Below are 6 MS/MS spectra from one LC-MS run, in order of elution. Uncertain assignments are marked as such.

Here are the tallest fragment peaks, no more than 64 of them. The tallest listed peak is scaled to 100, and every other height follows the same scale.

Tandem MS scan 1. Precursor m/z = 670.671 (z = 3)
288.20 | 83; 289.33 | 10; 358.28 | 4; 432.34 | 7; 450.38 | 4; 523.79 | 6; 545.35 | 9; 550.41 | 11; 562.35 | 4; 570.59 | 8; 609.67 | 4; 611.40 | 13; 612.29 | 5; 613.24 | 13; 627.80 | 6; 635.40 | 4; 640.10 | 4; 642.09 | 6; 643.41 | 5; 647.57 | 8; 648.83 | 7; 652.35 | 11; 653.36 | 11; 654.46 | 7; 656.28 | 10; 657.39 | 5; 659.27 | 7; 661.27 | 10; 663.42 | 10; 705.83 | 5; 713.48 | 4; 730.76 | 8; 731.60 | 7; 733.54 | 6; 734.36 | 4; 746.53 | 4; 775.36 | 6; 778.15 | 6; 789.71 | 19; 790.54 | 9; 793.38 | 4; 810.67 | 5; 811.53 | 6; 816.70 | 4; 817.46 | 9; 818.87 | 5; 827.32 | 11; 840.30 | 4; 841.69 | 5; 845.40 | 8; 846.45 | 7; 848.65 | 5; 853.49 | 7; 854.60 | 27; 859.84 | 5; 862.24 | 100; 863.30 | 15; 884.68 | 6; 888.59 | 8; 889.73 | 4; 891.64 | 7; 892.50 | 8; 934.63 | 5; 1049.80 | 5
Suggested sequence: SSKELEDMNQK(cam)LFDLR
How sure: 0.60
Alternatives: SSKELE(cam)DMNQKLFDLR (confidence 0.05); SSKELEDM(cam)NQKLFDLR (confidence 0.05); something unlisted (confidence 0.30)
Too few site-determining ions to place the modification firmly.
Observed mass: 2008.991 Da
Peak labels, taking the likeliest candidate:
288.20 | 83 y2; 289.33 | 10 ?; 358.28 | 4 ?; 432.34 | 7 b4; 450.38 | 4 ?; 523.79 | 6 ?; 545.35 | 9 b5; 550.41 | 11 y4; 562.35 | 4 ?; 570.59 | 8 ?; 609.67 | 4 ?; 611.40 | 13 y9++; 612.29 | 5 ?; 613.24 | 13 ?; 627.80 | 6 ?; 635.40 | 4 ?; 640.10 | 4 ?; 642.09 | 6 ?; 643.41 | 5 ?; 647.57 | 8 ?; 648.83 | 7 ?; 652.35 | 11 ?; 653.36 | 11 ?; 654.46 | 7 ?; 656.28 | 10 b6-H2O; 657.39 | 5 ?; 659.27 | 7 ?; 661.27 | 10 ?; 663.42 | 10 y5; 705.83 | 5 ?; 713.48 | 4 ?; 730.76 | 8 b12++; 731.60 | 7 ?; 733.54 | 6 y11++; 734.36 | 4 ?; 746.53 | 4 ?; 775.36 | 6 ?; 778.15 | 6 ?; 789.71 | 19 ?; 790.54 | 9 ?; 793.38 | 4 ?; 810.67 | 5 ?; 811.53 | 6 ?; 816.70 | 4 ?; 817.46 | 9 ?; 818.87 | 5 ?; 827.32 | 11 ?; 840.30 | 4 ?; 841.69 | 5 ?; 845.40 | 8 ?; 846.45 | 7 ?; 848.65 | 5 y6; 853.49 | 7 ?; 854.60 | 27 y13++; 859.84 | 5 ?; 862.24 | 100 b14++; 863.30 | 15 ?; 884.68 | 6 ?; 888.59 | 8 ?; 889.73 | 4 ?; 891.64 | 7 ?; 892.50 | 8 ?; 934.63 | 5 ?; 1049.80 | 5 ?

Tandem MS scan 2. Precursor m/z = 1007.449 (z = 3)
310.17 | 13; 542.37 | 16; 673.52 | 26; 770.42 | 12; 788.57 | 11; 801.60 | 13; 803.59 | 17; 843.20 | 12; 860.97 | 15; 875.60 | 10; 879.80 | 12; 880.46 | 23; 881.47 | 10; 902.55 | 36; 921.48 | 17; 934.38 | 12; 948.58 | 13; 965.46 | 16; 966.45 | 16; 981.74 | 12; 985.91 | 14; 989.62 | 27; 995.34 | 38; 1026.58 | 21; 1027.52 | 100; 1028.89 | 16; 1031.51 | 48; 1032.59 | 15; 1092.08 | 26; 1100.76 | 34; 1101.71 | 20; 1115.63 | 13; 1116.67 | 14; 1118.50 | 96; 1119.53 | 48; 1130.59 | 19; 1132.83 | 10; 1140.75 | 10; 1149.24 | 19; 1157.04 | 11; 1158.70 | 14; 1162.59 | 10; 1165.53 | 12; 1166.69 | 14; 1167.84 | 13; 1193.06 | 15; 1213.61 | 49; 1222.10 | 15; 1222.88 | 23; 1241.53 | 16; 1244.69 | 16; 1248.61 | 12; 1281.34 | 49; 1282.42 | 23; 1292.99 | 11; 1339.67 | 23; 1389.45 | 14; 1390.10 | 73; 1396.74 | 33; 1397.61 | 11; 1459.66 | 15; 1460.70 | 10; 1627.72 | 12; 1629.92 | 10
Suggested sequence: QLTSFIEKGQEMC(cam)ADYSENTFTEYK with an M+1 precursor
How sure: 0.40
Alternatives: Q(deam)LTSFIEKGQEMC(cam)ADYSENTFTEYK (confidence 0.30); QLTSFIEKGQ(deam)EMC(cam)ADYSENTFTEYK (confidence 0.10); something unlisted (confidence 0.20)
Observed mass: 3019.325 Da (M+1 peak)
Peak labels, taking the likeliest candidate:
310.17 | 13 y2; 542.37 | 16 ?; 673.52 | 26 ?; 770.42 | 12 y6-H2O; 788.57 | 11 y6; 801.60 | 13 ?; 803.59 | 17 b14-H2O++; 843.20 | 12 ?; 860.97 | 15 b15-H2O++; 875.60 | 10 ?; 879.80 | 12 y14++; 880.46 | 23 ?; 881.47 | 10 ?; 902.55 | 36 y7; 921.48 | 17 ?; 934.38 | 12 ?; 948.58 | 13 ?; 965.46 | 16 ?; 966.45 | 16 ?; 981.74 | 12 ?; 985.91 | 14 ?; 989.62 | 27 ?; 995.34 | 38 b17++; 1026.58 | 21 ?; 1027.52 | 100 ?; 1028.89 | 16 ?; 1031.51 | 48 y8; 1032.59 | 15 y8 isotope; 1092.08 | 26 ?; 1100.76 | 34 y18++; 1101.71 | 20 ?; 1115.63 | 13 b10-NH3; 1116.67 | 14 b19++; 1118.50 | 96 y9; 1119.53 | 48 y9 isotope; 1130.59 | 19 ?; 1132.83 | 10 b10; 1140.75 | 10 ?; 1149.24 | 19 ?; 1157.04 | 11 ?; 1158.70 | 14 ?; 1162.59 | 10 ?; 1165.53 | 12 y19++; 1166.69 | 14 ?; 1167.84 | 13 ?; 1193.06 | 15 ?; 1213.61 | 49 ?; 1222.10 | 15 y20++; 1222.88 | 23 ?; 1241.53 | 16 ?; 1244.69 | 16 b11-NH3; 1248.61 | 12 ?; 1281.34 | 49 y10; 1282.42 | 23 y10 isotope; 1292.99 | 11 ?; 1339.67 | 23 ?; 1389.45 | 14 y23++; 1390.10 | 73 ?; 1396.74 | 33 y11; 1397.61 | 11 y11 isotope; 1459.66 | 15 ?; 1460.70 | 10 ?; 1627.72 | 12 y13; 1629.92 | 10 ?

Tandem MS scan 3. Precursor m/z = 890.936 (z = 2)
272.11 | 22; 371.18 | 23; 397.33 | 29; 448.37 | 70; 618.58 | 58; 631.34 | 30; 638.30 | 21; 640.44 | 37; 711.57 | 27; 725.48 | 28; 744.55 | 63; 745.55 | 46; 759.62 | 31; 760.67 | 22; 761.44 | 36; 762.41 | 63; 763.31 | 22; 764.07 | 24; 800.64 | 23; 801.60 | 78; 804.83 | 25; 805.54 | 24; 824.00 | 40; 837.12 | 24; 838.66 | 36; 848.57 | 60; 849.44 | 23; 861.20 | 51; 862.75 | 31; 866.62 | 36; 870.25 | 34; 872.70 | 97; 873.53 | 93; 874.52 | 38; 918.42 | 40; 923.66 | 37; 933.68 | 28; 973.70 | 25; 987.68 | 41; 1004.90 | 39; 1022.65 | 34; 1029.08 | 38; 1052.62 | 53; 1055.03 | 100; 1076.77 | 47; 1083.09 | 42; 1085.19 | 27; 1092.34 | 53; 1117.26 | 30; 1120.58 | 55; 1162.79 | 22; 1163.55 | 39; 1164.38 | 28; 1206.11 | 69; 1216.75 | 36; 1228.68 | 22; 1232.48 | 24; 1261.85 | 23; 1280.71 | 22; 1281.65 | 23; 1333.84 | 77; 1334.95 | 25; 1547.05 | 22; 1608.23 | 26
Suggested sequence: (carb)-EVFTEQADLSGITEAK
How sure: 0.90
Elemental formula: C76H121N19O30
Protein: Serine (or cysteine) peptidase inhibitor, clade A, member 3K (Serpina3k, A0A0R4J0I1)
Observed mass: 1779.857 Da
Peak labels:
272.11 | 22 b2; 371.18 | 23 ?; 397.33 | 29 ?; 448.37 | 70 y4; 618.58 | 58 y6; 631.34 | 30 b5-H2O or y12++; 638.30 | 21 ?; 640.44 | 37 ?; 711.57 | 27 ?; 725.48 | 28 ?; 744.55 | 63 ?; 745.55 | 46 ?; 759.62 | 31 b6-H2O; 760.67 | 22 ?; 761.44 | 36 ?; 762.41 | 63 ?; 763.31 | 22 ?; 764.07 | 24 ?; 800.64 | 23 y8-H2O; 801.60 | 78 ?; 804.83 | 25 ?; 805.54 | 24 ?; 824.00 | 40 ?; 837.12 | 24 ?; 838.66 | 36 ?; 848.57 | 60 b7; 849.44 | 23 b7 isotope; 861.20 | 51 ?; 862.75 | 31 ?; 866.62 | 36 ?; 870.25 | 34 ?; 872.70 | 97 ?; 873.53 | 93 ?; 874.52 | 38 ?; 918.42 | 40 ?; 923.66 | 37 ?; 933.68 | 28 y9; 973.70 | 25 ?; 987.68 | 41 ?; 1004.90 | 39 y10; 1022.65 | 34 ?; 1029.08 | 38 ?; 1052.62 | 53 ?; 1055.03 | 100 ?; 1076.77 | 47 b9; 1083.09 | 42 ?; 1085.19 | 27 ?; 1092.34 | 53 ?; 1117.26 | 30 ?; 1120.58 | 55 ?; 1162.79 | 22 ?; 1163.55 | 39 b10; 1164.38 | 28 b10 isotope; 1206.11 | 69 ?; 1216.75 | 36 ?; 1228.68 | 22 ?; 1232.48 | 24 ?; 1261.85 | 23 y12; 1280.71 | 22 ?; 1281.65 | 23 ?; 1333.84 | 77 b12; 1334.95 | 25 b12 isotope; 1547.05 | 22 b14-NH3; 1608.23 | 26 ?

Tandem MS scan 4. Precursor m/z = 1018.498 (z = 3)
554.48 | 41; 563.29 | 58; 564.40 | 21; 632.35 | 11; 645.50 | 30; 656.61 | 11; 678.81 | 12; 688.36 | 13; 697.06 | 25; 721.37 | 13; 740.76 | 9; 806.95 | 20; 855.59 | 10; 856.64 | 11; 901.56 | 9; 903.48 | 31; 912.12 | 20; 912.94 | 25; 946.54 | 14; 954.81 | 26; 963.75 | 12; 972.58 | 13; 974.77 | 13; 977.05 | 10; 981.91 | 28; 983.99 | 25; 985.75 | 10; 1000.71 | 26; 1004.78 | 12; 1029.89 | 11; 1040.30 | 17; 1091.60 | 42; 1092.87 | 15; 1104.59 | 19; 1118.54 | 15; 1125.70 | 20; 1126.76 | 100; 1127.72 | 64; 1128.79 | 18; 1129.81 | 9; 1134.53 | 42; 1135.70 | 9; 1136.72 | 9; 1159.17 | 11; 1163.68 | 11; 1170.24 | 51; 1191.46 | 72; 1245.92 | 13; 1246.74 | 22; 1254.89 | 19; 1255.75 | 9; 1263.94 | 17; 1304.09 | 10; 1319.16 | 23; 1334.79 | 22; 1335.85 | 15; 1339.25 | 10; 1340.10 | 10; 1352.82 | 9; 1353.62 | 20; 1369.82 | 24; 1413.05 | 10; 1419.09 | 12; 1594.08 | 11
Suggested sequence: TDVTQQLSTLFQ(deam)DKLGDASTYADGVHNK
How sure: 0.85
Alternatives: something unlisted (confidence 0.15)
Elemental formula: C131H205N35O49
Protein: Apolipoprotein A-IV (Apoa4, P06728)
Observed mass: 3052.472 Da
Peak labels:
554.48 | 41 y5; 563.29 | 58 ?; 564.40 | 21 ?; 632.35 | 11 ?; 645.50 | 30 ?; 656.61 | 11 ?; 678.81 | 12 ?; 688.36 | 13 ?; 697.06 | 25 ?; 721.37 | 13 ?; 740.76 | 9 ?; 806.95 | 20 ?; 855.59 | 10 b8-H2O; 856.64 | 11 ?; 901.56 | 9 ?; 903.48 | 31 y8; 912.12 | 20 ?; 912.94 | 25 ?; 946.54 | 14 ?; 954.81 | 26 ?; 963.75 | 12 ?; 972.58 | 13 ?; 974.77 | 13 b9; 977.05 | 10 ?; 981.91 | 28 ?; 983.99 | 25 y18++; 985.75 | 10 ?; 1000.71 | 26 ?; 1004.78 | 12 y9; 1029.89 | 11 ?; 1040.30 | 17 ?; 1091.60 | 42 y10; 1092.87 | 15 ?; 1104.59 | 19 ?; 1118.54 | 15 ?; 1125.70 | 20 ?; 1126.76 | 100 ?; 1127.72 | 64 ?; 1128.79 | 18 ?; 1129.81 | 9 ?; 1134.53 | 42 y21++; 1135.70 | 9 ?; 1136.72 | 9 ?; 1159.17 | 11 ?; 1163.68 | 11 ?; 1170.24 | 51 ?; 1191.46 | 72 y22++; 1245.92 | 13 ?; 1246.74 | 22 ?; 1254.89 | 19 ?; 1255.75 | 9 ?; 1263.94 | 17 ?; 1304.09 | 10 ?; 1319.16 | 23 y24++; 1334.79 | 22 y13; 1335.85 | 15 y13 isotope; 1339.25 | 10 ?; 1340.10 | 10 ?; 1352.82 | 9 ?; 1353.62 | 20 ?; 1369.82 | 24 y25++; 1413.05 | 10 ?; 1419.09 | 12 ?; 1594.08 | 11 ?

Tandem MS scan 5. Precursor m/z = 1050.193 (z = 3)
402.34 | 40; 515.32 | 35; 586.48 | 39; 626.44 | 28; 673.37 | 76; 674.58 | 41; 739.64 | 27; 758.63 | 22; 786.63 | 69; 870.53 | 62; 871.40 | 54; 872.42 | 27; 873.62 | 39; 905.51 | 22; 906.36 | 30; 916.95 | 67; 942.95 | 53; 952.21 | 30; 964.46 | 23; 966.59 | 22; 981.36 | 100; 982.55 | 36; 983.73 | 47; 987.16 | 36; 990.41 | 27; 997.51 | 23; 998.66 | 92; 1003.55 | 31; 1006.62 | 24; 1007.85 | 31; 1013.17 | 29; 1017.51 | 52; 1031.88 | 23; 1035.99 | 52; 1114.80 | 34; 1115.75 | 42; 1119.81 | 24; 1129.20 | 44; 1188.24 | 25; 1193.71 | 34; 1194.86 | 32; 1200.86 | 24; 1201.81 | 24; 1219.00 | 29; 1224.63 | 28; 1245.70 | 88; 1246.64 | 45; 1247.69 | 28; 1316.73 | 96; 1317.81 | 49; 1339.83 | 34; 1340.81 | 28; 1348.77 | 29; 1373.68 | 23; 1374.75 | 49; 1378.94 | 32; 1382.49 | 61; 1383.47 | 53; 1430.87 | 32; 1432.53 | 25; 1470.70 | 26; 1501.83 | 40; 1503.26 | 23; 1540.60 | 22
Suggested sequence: IQAQISSGMTNNASLLQNYLKTWDMYR with an M+2 precursor
How sure: 0.45
Alternatives: something unlisted (confidence 0.55)
Observed mass: 3147.557 Da (M+2 peak)
Peak labels:
402.34 | 40 ?; 515.32 | 35 ?; 586.48 | 39 ?; 626.44 | 28 ?; 673.37 | 76 ?; 674.58 | 41 ?; 739.64 | 27 ?; 758.63 | 22 ?; 786.63 | 69 ?; 870.53 | 62 b17-H2O++; 871.40 | 54 ?; 872.42 | 27 ?; 873.62 | 39 ?; 905.51 | 22 ?; 906.36 | 30 ?; 916.95 | 67 ?; 942.95 | 53 ?; 952.21 | 30 ?; 964.46 | 23 ?; 966.59 | 22 ?; 981.36 | 100 ?; 982.55 | 36 ?; 983.73 | 47 ?; 987.16 | 36 ?; 990.41 | 27 ?; 997.51 | 23 ?; 998.66 | 92 ?; 1003.55 | 31 ?; 1006.62 | 24 ?; 1007.85 | 31 ?; 1013.17 | 29 ?; 1017.51 | 52 b10; 1031.88 | 23 ?; 1035.99 | 52 ?; 1114.80 | 34 ?; 1115.75 | 42 ?; 1119.81 | 24 ?; 1129.20 | 44 ?; 1188.24 | 25 ?; 1193.71 | 34 ?; 1194.86 | 32 ?; 1200.86 | 24 ?; 1201.81 | 24 ?; 1219.00 | 29 ?; 1224.63 | 28 ?; 1245.70 | 88 b12; 1246.64 | 45 b12 isotope; 1247.69 | 28 ?; 1316.73 | 96 b13; 1317.81 | 49 b13 isotope; 1339.83 | 34 b24++; 1340.81 | 28 ?; 1348.77 | 29 ?; 1373.68 | 23 ?; 1374.75 | 49 ?; 1378.94 | 32 ?; 1382.49 | 61 ?; 1383.47 | 53 ?; 1430.87 | 32 ?; 1432.53 | 25 ?; 1470.70 | 26 ?; 1501.83 | 40 ?; 1503.26 | 23 ?; 1540.60 | 22 ?

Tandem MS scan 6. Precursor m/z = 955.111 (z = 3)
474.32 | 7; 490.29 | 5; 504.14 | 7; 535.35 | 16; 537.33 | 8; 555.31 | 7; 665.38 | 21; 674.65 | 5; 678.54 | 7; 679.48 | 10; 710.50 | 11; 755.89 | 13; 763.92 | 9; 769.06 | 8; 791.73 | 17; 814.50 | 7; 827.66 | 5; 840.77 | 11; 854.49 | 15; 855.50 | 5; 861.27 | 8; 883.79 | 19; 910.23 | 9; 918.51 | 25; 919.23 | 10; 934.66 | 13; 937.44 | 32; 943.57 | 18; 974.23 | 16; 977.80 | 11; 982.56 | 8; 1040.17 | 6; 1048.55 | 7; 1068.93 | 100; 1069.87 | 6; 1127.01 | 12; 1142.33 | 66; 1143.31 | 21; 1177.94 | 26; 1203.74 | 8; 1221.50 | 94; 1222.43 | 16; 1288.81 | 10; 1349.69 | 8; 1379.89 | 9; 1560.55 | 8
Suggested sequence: DGSYSAFGDQN(deam)GEREGNTWLTAFVLK
How sure: 0.85
Alternatives: something unlisted (confidence 0.15)
Elemental formula: C126H183N33O44
Observed mass: 2862.311 Da
Peak labels:
474.32 | 7 ?; 490.29 | 5 ?; 504.14 | 7 ?; 535.35 | 16 ?; 537.33 | 8 ?; 555.31 | 7 ?; 665.38 | 21 b13++; 674.65 | 5 ?; 678.54 | 7 y6; 679.48 | 10 ?; 710.50 | 11 b7-H2O; 755.89 | 13 ?; 763.92 | 9 ?; 769.06 | 8 ?; 791.73 | 17 y7; 814.50 | 7 ?; 827.66 | 5 b16-H2O++; 840.77 | 11 ?; 854.49 | 15 ?; 855.50 | 5 ?; 861.27 | 8 y15++; 883.79 | 19 ?; 910.23 | 9 ?; 918.51 | 25 y16++; 919.23 | 10 ?; 934.66 | 13 ?; 937.44 | 32 ?; 943.57 | 18 ?; 974.23 | 16 ?; 977.80 | 11 y8; 982.56 | 8 y17++; 1040.17 | 6 y18++; 1048.55 | 7 ?; 1068.93 | 100 y19++; 1069.87 | 6 ?; 1127.01 | 12 ?; 1142.33 | 66 y20++; 1143.31 | 21 ?; 1177.94 | 26 y21++; 1203.74 | 8 ?; 1221.50 | 94 y22++; 1222.43 | 16 ?; 1288.81 | 10 ?; 1349.69 | 8 ?; 1379.89 | 9 ?; 1560.55 | 8 ?

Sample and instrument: Biological source: Mus musculus. Digestion was done with trypsin. MS instrument: LTQ Orbitrap Elite | fragmentation: CID. Low-resolution MS/MS; allow 0.5 m/z on fragment masses.